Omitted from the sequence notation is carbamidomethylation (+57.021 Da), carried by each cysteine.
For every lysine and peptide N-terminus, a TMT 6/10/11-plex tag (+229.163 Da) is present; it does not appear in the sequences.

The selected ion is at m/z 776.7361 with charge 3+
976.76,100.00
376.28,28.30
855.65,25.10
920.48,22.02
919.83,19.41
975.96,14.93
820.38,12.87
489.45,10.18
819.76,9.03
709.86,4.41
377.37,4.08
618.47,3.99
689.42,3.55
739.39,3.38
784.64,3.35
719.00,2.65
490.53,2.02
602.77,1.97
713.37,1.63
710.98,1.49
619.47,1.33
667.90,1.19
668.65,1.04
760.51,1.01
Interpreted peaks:
y1: 376.28
y1 M+1: 377.37
y2: 489.45
y2 M+1: 490.53
y3: 618.47
y3 M+1: 619.47
y4: 689.42
y5: 760.51
b13 2+: 820.38
b14 2+: 855.65
b15 2+: 920.48
b16 2+: 976.76
Best candidate: NATN[Deamidated]VEQAFMTMAAEIK (0.35); N[Deamidated]ATNVEQAFMTMAAEIK (0.30); NATNVEQ[Deamidated]AFMTMAAEIK (0.10); NATNVEQAFMTMAAEIK isolated at M+1 (0.05); something else (0.20)

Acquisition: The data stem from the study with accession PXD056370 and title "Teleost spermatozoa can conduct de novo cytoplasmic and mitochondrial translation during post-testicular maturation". The sample was sourced from Sparus aurata. The proteins underwent trypsin digestion. Fragmentation type: CID. Fragment masses are of low resolution, good to about 0.5 m/z.